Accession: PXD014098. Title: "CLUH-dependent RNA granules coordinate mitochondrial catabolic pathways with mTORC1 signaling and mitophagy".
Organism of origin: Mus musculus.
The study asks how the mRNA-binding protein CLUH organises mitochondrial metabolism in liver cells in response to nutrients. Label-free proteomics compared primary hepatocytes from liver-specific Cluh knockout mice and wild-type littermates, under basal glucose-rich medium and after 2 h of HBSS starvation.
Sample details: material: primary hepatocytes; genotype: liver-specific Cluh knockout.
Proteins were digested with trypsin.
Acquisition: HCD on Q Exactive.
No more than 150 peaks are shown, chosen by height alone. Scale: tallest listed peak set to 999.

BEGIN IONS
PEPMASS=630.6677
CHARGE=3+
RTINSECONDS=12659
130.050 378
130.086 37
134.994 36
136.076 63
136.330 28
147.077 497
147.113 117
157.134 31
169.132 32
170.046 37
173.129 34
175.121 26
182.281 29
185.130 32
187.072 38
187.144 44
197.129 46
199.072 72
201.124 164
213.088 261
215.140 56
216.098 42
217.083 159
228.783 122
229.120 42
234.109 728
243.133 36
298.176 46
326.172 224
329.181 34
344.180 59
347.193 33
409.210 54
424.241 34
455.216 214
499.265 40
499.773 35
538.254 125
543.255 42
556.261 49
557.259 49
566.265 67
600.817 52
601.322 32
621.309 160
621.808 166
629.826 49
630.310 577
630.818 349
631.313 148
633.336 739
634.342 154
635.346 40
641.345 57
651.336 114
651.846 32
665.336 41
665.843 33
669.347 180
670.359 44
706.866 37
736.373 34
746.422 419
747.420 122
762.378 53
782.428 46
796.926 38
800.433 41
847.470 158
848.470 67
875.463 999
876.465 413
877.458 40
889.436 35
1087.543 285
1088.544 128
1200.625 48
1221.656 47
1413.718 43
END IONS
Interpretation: FRTIDIEPDIETLLSQ
P(correct): 0.99
Formula: C84H136N20O29 | Mass error: +1.6 ppm | Share of listed intensity explained: 68% | Species: Mus musculus | Measured neutral mass: 1888.981 Da
Interpreted peaks: 130.050 y(1)-NH3, 147.077 y(1), 173.129 int. LS-CO, 187.144 int. TI-CO, 197.129 int. TI-H2O, 201.124 int. LS, 213.088 int. PD, 215.140 int. TI, 216.098 y(2)-H2O, 217.083 y(2)-NH3, 229.120 int. ID, 234.109 y(2), 243.133 int. IE, 326.172 int. PDI, 329.181 y(3)-H2O, 344.180 int. IET, 347.193 y(3), 455.216 int. DIEP, 556.261 int. PDIET, 600.817 b(10)++, 601.322 b(10)++ isotope, 633.336 b(5), 634.342 b(5) isotope, 635.346 b(5) 2nd isotope, 665.336 b(11)++, 665.843 b(11)++ isotope, 669.347 int. PDIETL, 746.422 b(6), 747.420 b(6) isotope, 847.470 a(7), 848.470 a(7) isotope, 875.463 b(7), 876.465 b(7) isotope, 1087.543 b(9), 1088.544 b(9) isotope, 1200.625 b(10)